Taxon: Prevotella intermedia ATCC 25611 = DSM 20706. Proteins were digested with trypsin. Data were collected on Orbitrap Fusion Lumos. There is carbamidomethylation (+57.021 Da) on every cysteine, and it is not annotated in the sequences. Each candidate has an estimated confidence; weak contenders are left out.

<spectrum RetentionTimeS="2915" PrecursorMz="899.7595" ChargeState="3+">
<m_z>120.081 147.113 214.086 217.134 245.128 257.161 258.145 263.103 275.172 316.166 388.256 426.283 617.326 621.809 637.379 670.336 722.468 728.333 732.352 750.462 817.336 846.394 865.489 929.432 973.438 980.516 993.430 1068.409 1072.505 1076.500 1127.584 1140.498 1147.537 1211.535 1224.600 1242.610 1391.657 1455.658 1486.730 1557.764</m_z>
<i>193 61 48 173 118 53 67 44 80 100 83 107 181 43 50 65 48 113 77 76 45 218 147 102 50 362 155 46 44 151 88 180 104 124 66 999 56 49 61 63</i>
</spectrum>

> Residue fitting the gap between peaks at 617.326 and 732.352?
Gap of 115.026 observed, consistent with residue mass 115.027 for aspartate (D).

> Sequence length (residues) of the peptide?
24 residues long.

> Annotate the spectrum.
m/z 120.081: F immonium
m/z 147.113: y1
m/z 217.134: internal PF-CO
m/z 245.128: internal PF
m/z 257.161: y2-H2O
m/z 258.145: y2-NH3
m/z 263.103: internal DF
m/z 275.172: y2
m/z 316.166: internal PFA
m/z 388.256: y3
m/z 426.283: b4
m/z 617.326: y6
m/z 621.809: b11++
m/z 637.379: b6
m/z 670.336: b12++
m/z 722.468: a7
m/z 728.333: y13++
m/z 732.352: y7
m/z 750.462: b7
m/z 846.394: y8
m/z 865.489: b8
m/z 929.432: y9-CH4SO
m/z 980.516: b9
m/z 993.430: y9
m/z 1076.500: y10-CH4SO
m/z 1127.584: b10
m/z 1140.498: y10
m/z 1147.537: y11-CH4SO
m/z 1211.535: y11
m/z 1224.600: b11-H2O
m/z 1242.610: b11
m/z 1391.657: y13-CH4SO
m/z 1455.658: y13
m/z 1486.730: b13
m/z 1557.764: b14

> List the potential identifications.
GLVRPNIDDFDPFAFM[+15.9949]NDGGDIQK (secure, 99%)